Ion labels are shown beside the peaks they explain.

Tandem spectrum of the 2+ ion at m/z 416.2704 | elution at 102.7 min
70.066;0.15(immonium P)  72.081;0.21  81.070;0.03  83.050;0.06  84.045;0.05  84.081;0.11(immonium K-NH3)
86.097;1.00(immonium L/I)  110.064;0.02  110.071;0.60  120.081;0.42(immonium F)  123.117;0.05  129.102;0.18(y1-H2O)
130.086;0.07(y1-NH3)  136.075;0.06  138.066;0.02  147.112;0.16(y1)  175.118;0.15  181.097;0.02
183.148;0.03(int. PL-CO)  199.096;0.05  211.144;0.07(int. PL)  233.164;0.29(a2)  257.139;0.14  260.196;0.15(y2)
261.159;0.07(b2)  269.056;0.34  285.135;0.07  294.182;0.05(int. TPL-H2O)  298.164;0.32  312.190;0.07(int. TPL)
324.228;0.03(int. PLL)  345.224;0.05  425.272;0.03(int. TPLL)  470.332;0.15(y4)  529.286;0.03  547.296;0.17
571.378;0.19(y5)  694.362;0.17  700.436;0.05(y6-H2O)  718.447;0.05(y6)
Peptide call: IFTPLLK, 75%; alternatively LFTPILK, 20%
Leucine and isoleucine cannot be told apart here.

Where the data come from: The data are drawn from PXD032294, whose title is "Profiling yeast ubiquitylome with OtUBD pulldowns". The analysed material came from Saccharomyces cerevisiae. Protease: trypsin. Mass spectrometer used: Q Exactive.